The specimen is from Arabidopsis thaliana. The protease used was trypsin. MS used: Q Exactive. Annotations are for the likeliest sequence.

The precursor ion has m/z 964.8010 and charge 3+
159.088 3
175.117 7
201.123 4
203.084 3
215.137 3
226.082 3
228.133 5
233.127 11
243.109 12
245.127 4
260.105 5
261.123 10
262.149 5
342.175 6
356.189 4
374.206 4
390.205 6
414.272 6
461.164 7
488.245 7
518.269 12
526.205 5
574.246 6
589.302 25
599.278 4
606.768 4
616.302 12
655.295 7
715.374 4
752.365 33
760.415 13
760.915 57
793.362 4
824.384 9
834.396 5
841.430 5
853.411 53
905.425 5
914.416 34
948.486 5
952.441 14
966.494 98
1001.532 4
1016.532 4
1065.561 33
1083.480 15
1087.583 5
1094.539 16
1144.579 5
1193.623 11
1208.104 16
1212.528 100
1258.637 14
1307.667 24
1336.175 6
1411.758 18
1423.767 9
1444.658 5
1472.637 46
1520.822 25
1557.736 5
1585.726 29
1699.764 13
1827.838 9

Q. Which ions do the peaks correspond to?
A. {"175.117": "y1", "262.149": "y2", "390.205": "y3", "518.269": "y4", "589.302": "y5", "752.365": "y6", "853.411": "y7", "966.494": "y8", "1065.561": "y9", "1193.623": "y10", "1307.667": "y11", "461.164": "b4", "574.246": "b5", "824.384": "b7", "952.441": "b8", "1083.480": "b9", "1212.528": "b10", "606.768": "b10++", "655.295": "b11++", "1472.637": "b12", "1585.726": "b13", "793.362": "b13++", "1699.764": "b14", "1827.838": "b15", "914.416": "b15++", "948.486": "y8-H2O", "1094.539": "y18-H2O++", "1208.104": "y20-NH3++", "1557.736": "a13", "215.137": "int LT", "228.133": "int IN", "233.127": "int PY-CO", "243.109": "int NQ", "260.105": "int QM", "261.123": "int PY", "342.175": "int NQV", "356.189": "int INQ", "374.206": "int PYI", "488.245": "int PYIN", "526.205": "int HQME", "616.302": "int PYINQ", "715.374": "int PYINQV"}

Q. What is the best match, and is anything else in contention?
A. [Gln->pyro-Glu]-QGYELLHQMEPYINQVLTYAQQSR
Confidence: high, 99%

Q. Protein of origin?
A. ADP-ribosylation factor GTPase-activating protein AGD3 (AGD3, Q5W7F2), residues 204 to 227 (other genes whose proteins hold it: 3).

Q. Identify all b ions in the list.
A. b4, b5, b7, b8, b9, b10, b11, b12, b13, b14 and b15.